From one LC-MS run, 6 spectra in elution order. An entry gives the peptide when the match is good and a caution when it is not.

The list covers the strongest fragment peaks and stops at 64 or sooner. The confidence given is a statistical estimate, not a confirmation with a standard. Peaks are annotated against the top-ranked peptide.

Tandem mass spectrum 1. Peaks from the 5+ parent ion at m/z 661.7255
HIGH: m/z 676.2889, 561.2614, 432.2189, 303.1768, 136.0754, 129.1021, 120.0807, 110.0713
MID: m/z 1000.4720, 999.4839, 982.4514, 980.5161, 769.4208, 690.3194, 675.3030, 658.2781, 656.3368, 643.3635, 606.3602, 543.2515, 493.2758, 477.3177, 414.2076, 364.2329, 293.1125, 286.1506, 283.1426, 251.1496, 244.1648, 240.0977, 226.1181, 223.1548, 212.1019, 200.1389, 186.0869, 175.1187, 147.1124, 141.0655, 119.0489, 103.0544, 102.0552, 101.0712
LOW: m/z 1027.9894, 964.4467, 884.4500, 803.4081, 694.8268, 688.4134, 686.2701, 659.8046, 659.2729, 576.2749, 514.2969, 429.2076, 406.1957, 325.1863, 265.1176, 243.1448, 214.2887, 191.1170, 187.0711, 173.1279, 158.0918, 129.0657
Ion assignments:
y1 +R	175.1187
y2 +Q	303.1768
y3 +E	432.2189
y4 +E	561.2614
y5 +N	675.3030
y8 +PNL	999.4839
y14++	884.4500
b2 +AD	187.0711
b4 +NK	429.2076
b5 +F	576.2749
b6 +N	690.3194
b11++	659.8046
b17++	1027.9894
y1-NH3	158.0918
y2-NH3	286.1506
y3-H2O	414.2076
y4-H2O	543.2515
y5-NH3	658.2781
y8-NH3	982.4514
internal-NA	186.0869
internal-PN	212.1019
internal-LH-CO	223.1548
internal-NK	243.1448
internal-LH	251.1496
internal-YE-CO	265.1176
internal-YE	293.1125
internal-LPN	325.1863
internal-ILH	364.2329
internal-YEI	406.1957
internal-ILHL	477.3177
internal-EILH	493.2758
immonium Q	101.0712
immonium E	102.0552
immonium H	110.0713
immonium F	120.0807
immonium Y	136.0754
Hits:
* ADNKFNKEQ(+0.98)QNAFYEILHLPNLNEEQR via the M+1 peak (uncertain, 55%)
* ADNKFNKEQQN(+0.98)AFYEILHLPNLN(+0.98)EEQR (outside chance, 10%)
* ADNKFNKEQQNAFYEILHLPN(+0.98)LNEEQR via the M+1 peak (outside chance, 5%)

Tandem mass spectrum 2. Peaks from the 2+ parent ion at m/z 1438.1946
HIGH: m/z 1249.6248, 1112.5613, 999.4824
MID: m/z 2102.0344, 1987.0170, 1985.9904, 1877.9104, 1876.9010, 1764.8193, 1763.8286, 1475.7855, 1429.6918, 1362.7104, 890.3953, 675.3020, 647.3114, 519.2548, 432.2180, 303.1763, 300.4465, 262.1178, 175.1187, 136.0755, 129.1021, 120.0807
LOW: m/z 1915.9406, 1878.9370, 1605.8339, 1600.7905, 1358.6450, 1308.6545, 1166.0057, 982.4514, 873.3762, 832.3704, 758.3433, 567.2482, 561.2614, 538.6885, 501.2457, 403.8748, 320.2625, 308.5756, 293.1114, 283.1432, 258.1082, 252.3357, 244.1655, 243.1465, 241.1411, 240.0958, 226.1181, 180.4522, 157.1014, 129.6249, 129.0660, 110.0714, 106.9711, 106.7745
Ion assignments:
y1 +R	175.1187
y2 +Q	303.1763
y3 +E	432.2180
y4 +E	561.2614
y5 +N	675.3020
y8 +PNL	999.4824
y9 +L	1112.5613
y10 +H	1249.6248
y11 +L	1362.7104
y12 +I	1475.7855
y16	1985.9904
b2 +FN	262.1178
b4 +KE	519.2548
b5 +Q	647.3114
b7 +QN(+0.98)	890.3953
b14	1763.8286
b15 +L	1876.9010
y8-NH3	982.4514
b4-H2O	501.2457
b6-NH3	758.3433
b7-NH3	873.3762
precursor-NH3++	1429.6918
internal-EQ-H2O	240.0958
internal-EQ	258.1082
internal-YE	293.1114
immonium H	110.0714
immonium F	120.0807
immonium Y	136.0755
b14 isotope	1764.8193
b15 isotope	1877.9104
Hits:
* FNKEQQN(+0.98)AFYEILHLPNLNEEQR (probable, 95%)
Precursor mass error: -6.6 ppm
Taxon: Staphylococcus aureus

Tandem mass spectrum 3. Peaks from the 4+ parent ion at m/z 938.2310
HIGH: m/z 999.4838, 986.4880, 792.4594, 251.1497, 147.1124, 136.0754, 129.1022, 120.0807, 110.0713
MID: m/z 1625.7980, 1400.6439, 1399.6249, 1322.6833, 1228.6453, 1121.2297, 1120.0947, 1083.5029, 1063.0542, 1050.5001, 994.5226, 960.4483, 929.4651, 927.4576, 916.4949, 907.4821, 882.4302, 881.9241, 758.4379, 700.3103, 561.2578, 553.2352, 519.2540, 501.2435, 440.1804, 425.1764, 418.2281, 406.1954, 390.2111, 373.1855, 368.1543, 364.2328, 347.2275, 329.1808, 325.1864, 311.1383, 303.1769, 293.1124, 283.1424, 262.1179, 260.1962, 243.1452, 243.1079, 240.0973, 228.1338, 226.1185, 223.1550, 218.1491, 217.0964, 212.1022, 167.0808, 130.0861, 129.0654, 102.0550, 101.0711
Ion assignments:
y1 +K	147.1124
y2 +L	260.1962
y3 +S	347.2275
y7	792.4594
y8 +N(+0.98)	907.4821
y17++	994.5226
y18++ +H	1063.0542
b2 +FN	262.1179
b3 +K	390.2111
b4 +E	519.2540
b8	960.4483
b11 +FYE	1399.6249
b11++	700.3103
b13 +IL	1625.7980
b14++ +H	881.9241
y1-H2O	129.1022
y1-NH3	130.0861
b3-NH3	373.1855
b4-H2O	501.2435
b15-H2O++	929.4651
internal-PN	212.1022
internal-LH-CO	223.1550
internal-NL	228.1338
internal-QN	243.1079
internal-NK	243.1452
internal-LH	251.1497
internal-FY-CO	283.1424
internal-YE	293.1124
internal-FY	311.1383
internal-LPN	325.1864
internal-NLT	329.1808
internal-ILH	364.2328
internal-YEI	406.1954
internal-FYE	440.1804
immonium Q	101.0711
immonium E	102.0550
immonium H	110.0713
immonium F	120.0807
immonium Y	136.0754
b14++ isotope	882.4302
Hits:
* FNKEQQNAFYEILHLPNLTEEQRN(+0.98)GFIQSLK (probable, 85%)
Precursor mass error: +2.7 ppm
Taxon: Staphylococcus aureus

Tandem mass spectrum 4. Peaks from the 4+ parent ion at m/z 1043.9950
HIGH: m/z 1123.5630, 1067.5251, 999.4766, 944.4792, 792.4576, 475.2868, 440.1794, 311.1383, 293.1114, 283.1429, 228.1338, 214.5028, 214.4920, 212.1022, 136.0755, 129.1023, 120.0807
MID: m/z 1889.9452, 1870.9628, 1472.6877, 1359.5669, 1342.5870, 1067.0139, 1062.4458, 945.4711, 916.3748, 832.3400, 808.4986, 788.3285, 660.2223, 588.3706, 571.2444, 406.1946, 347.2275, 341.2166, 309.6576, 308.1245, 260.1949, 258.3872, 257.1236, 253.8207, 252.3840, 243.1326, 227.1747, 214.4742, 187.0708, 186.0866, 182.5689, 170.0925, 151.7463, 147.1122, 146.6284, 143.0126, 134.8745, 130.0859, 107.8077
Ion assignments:
y1 +K	147.1122
y2 +L	260.1949
y3 +S	347.2275
y4 +Q	475.2868
y5 +I	588.3706
y7 +GF	792.4576
y16++	944.4792
y18++ +NM	1067.0139
y19++ +L	1123.5630
b2 +AD	187.0708
b9	1062.4458
y1-H2O	129.1023
y1-NH3	130.0859
b6-NH3	660.2223
b8-H2O	916.3748
internal-NA	186.0866
internal-PN	212.1022
internal-IL	227.1747
internal-LN	228.1338
internal-EI	243.1326
internal-QQ	257.1236
internal-FY-CO	283.1429
internal-YE	293.1114
internal-FY	311.1383
internal-ILN	341.2166
internal-YEI	406.1946
internal-FYE	440.1794
immonium F	120.0807
immonium Y	136.0755
Hits:
* ADNN(+0.98)FNKEQQNAFYEILNMPNLNEEQRN(+0.98)GFIQSLK (outside chance, 30%)
* ADN(+0.98)NFNKEQQNAFYEILNMPNLNEEQRN(+0.98)GFIQSLK (outside chance, 30%)
* ADNNFN(+0.98)KEQQNAFYEILNMPNLNEEQRN(+0.98)GFIQSLK (outside chance, 15%)

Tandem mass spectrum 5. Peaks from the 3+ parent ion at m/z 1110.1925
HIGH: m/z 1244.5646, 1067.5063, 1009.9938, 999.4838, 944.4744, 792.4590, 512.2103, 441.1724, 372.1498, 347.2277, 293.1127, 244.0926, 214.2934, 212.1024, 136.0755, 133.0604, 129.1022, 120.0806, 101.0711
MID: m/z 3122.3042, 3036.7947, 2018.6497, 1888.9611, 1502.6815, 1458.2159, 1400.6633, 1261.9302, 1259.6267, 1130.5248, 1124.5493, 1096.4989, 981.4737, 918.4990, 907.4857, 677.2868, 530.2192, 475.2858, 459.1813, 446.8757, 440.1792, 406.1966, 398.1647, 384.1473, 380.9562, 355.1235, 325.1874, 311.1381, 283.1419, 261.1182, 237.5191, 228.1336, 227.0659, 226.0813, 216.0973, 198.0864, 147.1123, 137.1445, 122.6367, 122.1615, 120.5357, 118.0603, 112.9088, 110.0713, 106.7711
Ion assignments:
y1 +K	147.1123
y3 +SL	347.2277
y4 +Q	475.2858
y7 +GFI	792.4590
y8 +N(+0.98)	907.4857
y16++	944.4744
y17++ +M	1009.9938
y18++ +N(+0.98)	1067.5063
b2 +DQ	244.0926
b3 +Q	372.1498
b4 +S	459.1813
b5 +A	530.2192
b6 +F	677.2868
y1-H2O	129.1022
b2-H2O	226.0813
b2-NH3	227.0659
b3-NH3	355.1235
b4-H2O	441.1724
b5-H2O	512.2103
a2	216.0973
internal-PN	212.1024
internal-NL	228.1336
internal-FY-CO	283.1419
internal-YE	293.1127
internal-FY	311.1381
internal-PNL	325.1874
internal-YEI	406.1966
internal-FYE	440.1792
immonium Q	101.0711
immonium F	120.0806
immonium Y	136.0755
Hits:
* DQQSAFYEILN(+0.98)MPNLNEEQRN(+0.98)GFIQSLK (probable, 85%)
Precursor mass error: -4.8 ppm
Taxon: Staphylococcus aureus

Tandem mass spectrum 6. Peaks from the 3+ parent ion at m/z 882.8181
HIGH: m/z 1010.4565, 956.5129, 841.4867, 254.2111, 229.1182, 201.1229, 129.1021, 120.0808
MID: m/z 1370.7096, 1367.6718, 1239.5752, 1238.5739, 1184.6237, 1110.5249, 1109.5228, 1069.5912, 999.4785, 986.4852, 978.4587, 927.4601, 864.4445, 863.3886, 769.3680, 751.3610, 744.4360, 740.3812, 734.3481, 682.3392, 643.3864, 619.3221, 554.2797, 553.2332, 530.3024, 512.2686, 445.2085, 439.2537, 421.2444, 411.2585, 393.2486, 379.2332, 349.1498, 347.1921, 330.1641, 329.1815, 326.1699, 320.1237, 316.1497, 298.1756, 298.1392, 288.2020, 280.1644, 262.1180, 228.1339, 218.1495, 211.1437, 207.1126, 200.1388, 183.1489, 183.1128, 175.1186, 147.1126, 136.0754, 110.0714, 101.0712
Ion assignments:
y1 +R	175.1186
y4 +QQV	530.3024
y5 +I	643.3864
y6 +T	744.4360
y7 +P	841.4867
y7++	421.2444
y8 +D	956.5129
y9 +I	1069.5912
y10 +D	1184.6237
b5	554.2797
b6 +Q	682.3392
b7 +S	769.3680
b3-H2O	326.1699
b4-H2O	439.2537
b7-H2O	751.3610
b8-H2O	864.4445
internal-PLS-H2O	280.1644
internal-PLS	298.1756
internal-QSL	329.1815
internal-PLSVD	512.2686
immonium Q	101.0712
Hits:
* EITIN(-17.03)QSLLAPLSVDIDPTIQQVR (favoured, 65%)
* EITINQ(-17.03)SLLAPLSVDIDPTIQQVR (outside chance, 5%)

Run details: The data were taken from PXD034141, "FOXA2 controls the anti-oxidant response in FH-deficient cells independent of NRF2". Sample from Mus musculus. Sample details: strain: Fh1fl/fl cell line; material: cells; genotype: wild type (Fh1 floxed); time: 48 hours culture; extract: RIME immunoprecipitation, on-bead tryptic digest. The protease used was trypsin. Fragmentation: HCD; instrument: Q Exactive HF.